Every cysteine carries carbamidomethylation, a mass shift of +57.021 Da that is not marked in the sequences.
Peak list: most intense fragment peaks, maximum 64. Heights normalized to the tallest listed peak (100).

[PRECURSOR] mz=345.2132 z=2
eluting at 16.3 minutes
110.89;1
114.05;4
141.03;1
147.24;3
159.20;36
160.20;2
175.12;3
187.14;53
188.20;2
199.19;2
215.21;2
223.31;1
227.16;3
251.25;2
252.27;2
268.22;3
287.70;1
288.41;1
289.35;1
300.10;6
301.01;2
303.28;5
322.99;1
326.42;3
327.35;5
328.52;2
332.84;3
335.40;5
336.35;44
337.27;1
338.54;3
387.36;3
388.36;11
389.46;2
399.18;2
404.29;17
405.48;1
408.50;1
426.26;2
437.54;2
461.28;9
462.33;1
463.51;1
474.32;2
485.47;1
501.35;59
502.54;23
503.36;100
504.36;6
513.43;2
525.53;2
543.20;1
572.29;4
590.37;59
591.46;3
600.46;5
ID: VSVTGVK
Confidence: high
Elemental formula: C30H56N8O10
Calculated monoisotopic mass: 688.4119 Da
Precursor mass error: -0.1 ppm
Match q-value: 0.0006
Observed mass: 688.412 Da
Order not fixed by the main ion series: G5-V6
Fragment annotation:
y1 147.24
a2 159.20
b2 187.14
b3-H2O 268.22
y3 303.28
parent-H2O++ 336.35
y4 404.29
y4 isotope 405.48
y5 503.36
y5 isotope 504.36
y6-H2O 572.29
y6 590.37
y6 isotope 591.46

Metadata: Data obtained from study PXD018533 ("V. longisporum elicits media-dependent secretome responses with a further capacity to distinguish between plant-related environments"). Biological source: Verticillium longisporum. Sample conditions: strain: Vl43; material: culture supernatant (exoproteome); medium: simulated xylem medium; time: 4 days in test medium after 4 days pre-culture. Digested with trypsin. Instrument: LTQ Orbitrap Velos; fragmentation: CID. Fragment m/z values are accurate only to about 0.5.